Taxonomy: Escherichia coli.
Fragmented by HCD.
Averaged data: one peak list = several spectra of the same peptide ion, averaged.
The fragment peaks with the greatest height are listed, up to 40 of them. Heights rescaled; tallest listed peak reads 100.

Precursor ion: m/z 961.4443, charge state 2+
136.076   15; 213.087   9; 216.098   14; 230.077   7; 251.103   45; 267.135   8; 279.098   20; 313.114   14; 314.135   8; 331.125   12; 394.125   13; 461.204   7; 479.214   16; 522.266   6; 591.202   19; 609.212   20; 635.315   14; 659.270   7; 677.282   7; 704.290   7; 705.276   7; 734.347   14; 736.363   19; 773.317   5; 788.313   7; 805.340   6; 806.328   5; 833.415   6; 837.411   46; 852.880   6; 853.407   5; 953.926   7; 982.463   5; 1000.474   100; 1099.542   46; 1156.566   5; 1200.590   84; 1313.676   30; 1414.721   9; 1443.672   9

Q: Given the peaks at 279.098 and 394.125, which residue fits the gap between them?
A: Difference 115.027, in line with aspartate (D) (residue mass 115.027).

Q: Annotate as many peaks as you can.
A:
267.135,y2 +TF
479.214,y4 +PD
635.315,y5 +R
736.363,y6 +T
837.411,y7 +T
1000.474,y8 +Y
1099.542,y9 +V
1200.590,y10 +T
1313.676,y11 +L
1414.721,y12 +T
279.098,b2 +DY
394.125,b3 +D
609.212,b5 +NT
1443.672,b12
461.204,y4-18
982.463,y8-18
591.202,b5-18
704.290,b6-18
705.276,b6-17
805.340,b7-18
806.328,b7-17
251.103,a2
213.087,int(PD)
216.098,int(NT)
230.077,int(DN)
313.114,int(DNT-18)
314.135,int(PDT)
331.125,int(DNT)
522.266,int(YTTR)
136.076,immonium Y

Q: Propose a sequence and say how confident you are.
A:
1) DYDNTLTVYTTRPDTF (99%)

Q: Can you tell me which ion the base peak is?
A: At m/z 1000.474: y8, corresponding to the last 8 residues (YTTRPDTF), charge 1+.